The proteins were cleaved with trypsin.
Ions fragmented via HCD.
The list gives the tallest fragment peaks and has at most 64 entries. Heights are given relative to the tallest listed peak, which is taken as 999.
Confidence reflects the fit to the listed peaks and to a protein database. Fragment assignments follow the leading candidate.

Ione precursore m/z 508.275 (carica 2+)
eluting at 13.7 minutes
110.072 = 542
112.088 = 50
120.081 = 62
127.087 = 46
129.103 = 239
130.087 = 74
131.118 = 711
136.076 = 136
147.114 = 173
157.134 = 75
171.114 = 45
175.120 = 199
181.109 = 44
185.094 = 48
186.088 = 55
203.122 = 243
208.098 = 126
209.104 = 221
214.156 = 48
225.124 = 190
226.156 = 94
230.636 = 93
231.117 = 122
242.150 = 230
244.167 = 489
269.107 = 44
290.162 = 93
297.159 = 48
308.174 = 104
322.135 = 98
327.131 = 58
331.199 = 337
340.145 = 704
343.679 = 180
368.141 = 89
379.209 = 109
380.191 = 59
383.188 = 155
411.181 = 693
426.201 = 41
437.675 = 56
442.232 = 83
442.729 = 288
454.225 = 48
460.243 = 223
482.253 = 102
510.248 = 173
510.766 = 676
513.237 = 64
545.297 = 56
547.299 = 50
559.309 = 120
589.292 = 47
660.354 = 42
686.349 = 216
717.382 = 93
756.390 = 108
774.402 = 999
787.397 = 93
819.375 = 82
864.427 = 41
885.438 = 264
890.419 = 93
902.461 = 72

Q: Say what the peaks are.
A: 147.11 = y1 | 244.17 = y2 | 331.20 = y3 | 460.24 = y4 | 559.31 = y5 | 660.35 = y6 | 717.38 = y7 | 774.40 = y8 | 902.46 = y9 | 242.15 = b2 | 129.10 = y1-18 | 130.09 = y1-17 | 226.16 = y2-18 | 442.23 = y4-18 | 756.39 = y8-18 | 885.44 = y9-17 | 442.73 = y9-18(2+) | 225.12 = b2-17 | 214.16 = a2

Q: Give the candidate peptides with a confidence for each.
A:
  LQGGTVESPK (firm)

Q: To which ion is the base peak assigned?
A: That's y8 at m/z 774.402, in other words the last 8 residues (GGTVESPK), charge 1+.